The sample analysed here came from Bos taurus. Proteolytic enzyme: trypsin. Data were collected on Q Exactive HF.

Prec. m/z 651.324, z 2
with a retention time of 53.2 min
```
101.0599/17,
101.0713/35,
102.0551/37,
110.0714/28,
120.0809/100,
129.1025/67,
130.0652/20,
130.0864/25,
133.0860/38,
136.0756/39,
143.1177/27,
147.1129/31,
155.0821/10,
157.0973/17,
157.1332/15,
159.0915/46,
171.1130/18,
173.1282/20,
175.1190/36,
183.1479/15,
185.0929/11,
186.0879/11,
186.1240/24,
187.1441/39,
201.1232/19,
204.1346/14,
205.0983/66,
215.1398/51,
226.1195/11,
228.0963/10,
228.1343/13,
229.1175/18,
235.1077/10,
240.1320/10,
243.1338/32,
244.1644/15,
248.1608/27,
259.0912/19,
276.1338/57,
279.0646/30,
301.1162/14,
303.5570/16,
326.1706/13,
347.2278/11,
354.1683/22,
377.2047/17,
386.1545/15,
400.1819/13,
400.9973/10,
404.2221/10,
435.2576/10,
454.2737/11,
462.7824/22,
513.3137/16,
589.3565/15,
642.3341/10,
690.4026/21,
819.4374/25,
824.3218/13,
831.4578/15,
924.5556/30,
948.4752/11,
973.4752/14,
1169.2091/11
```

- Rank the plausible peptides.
  (-17.03)-QELEETEIVTK
How sure: confident

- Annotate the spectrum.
  imm. Q at 101.0713 | imm. E at 102.0551 | y1-H2O at 129.1025 | y1-NH3 at 130.0864 | y1 at 147.1129 | y2 at 248.1608 | a3 at 326.1706 | y3 at 347.2278 | b3 at 354.1683 | y5 at 589.3565 | y6 at 690.4026 | y7 at 819.4374 | b7-H2O at 824.3218 | y8 at 948.4752